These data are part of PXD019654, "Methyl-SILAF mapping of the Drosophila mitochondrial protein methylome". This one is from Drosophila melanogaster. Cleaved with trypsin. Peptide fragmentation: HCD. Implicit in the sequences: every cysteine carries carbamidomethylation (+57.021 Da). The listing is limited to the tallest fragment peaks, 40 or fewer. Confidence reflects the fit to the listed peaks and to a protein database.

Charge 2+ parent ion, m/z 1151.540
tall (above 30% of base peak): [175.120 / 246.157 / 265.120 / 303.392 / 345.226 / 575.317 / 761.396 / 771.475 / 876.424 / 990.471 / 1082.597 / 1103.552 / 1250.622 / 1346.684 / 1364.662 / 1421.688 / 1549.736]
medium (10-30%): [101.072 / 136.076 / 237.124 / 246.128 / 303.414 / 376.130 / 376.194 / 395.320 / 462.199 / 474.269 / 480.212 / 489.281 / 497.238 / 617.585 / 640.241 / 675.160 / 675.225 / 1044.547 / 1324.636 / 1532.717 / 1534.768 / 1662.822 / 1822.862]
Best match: TYSQCIQGNFLNDWTEVAR (99%)
PTMs: only the fixed ones
Formula: C100H148N28O33S
Explained intensity: 63%
Backbone bonds with an ion: 16 of 18
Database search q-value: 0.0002
Protein match: Probable enoyl-CoA hydratase, mitochondrial (Echs1, Q7JR58)
Residues: 112-130
Measured neutral mass: 2301.065 Da
Order taken from the database: T1-Y2, S3-Q4
Peak assignments: 175.12 [y1] | 246.16 [y2] | 345.23 [y3] | 474.27 [y4] | 575.32 [y5] | 761.40 [y6] | 876.42 [y7] | 990.47 [y8] | 1103.55 [y9] | 1250.62 [y10] | 1364.66 [y11] | 1421.69 [y12] | 1549.74 [y13] | 1662.82 [y14] | 1822.86 [y15] | 265.12 [b2] | 480.21 [b4] | 640.24 [b5] | 1532.72 [y13-NH3] | 462.20 [b4-H2O] | 237.12 [a2] | 376.13 [int SQC] | 101.07 [imm Q] | 136.08 [imm Y]